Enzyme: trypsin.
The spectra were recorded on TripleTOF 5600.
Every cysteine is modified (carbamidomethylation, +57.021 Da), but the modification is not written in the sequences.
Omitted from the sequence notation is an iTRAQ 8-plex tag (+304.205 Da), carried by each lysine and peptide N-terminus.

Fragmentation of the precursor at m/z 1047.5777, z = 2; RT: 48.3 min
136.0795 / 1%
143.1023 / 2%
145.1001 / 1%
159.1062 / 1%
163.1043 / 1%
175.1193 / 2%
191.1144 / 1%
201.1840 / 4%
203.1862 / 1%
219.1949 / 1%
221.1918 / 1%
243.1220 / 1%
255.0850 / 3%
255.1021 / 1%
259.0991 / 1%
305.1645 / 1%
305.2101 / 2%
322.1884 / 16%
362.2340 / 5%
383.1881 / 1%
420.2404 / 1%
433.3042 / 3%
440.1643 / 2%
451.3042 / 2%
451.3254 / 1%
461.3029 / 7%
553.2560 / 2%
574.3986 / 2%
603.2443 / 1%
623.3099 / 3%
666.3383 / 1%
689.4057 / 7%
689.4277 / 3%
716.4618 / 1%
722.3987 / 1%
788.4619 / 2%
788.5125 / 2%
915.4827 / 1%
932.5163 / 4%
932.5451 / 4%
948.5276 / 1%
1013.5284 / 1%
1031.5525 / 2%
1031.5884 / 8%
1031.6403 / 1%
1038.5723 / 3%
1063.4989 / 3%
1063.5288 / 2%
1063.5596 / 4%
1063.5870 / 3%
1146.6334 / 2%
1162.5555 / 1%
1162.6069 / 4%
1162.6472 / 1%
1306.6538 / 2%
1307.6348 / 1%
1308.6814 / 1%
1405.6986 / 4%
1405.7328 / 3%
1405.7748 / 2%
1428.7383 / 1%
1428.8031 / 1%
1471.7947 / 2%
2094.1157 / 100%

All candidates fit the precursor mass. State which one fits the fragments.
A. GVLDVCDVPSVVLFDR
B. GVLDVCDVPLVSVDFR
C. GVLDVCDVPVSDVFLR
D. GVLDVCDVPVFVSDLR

Option B, GVLDVCDVPLVSVDFR.

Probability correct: 99%
Matched peaks:
175.1193  y1
305.1645  y2-NH3
305.2101  intact tag
322.1884  y2
362.2340  b1
433.3042  a2
461.3029  b2
623.3099  y5
689.4057  b4
915.4827  y8-NH3
932.5163  y8
948.5276  b6
1031.5884  y9
1038.5723  parent-H2O++
1063.5288  b7
1146.6334  y10
1162.6069  b8
1306.6538  y11
1405.6986  y12
1471.7947  b11
2094.1157  parent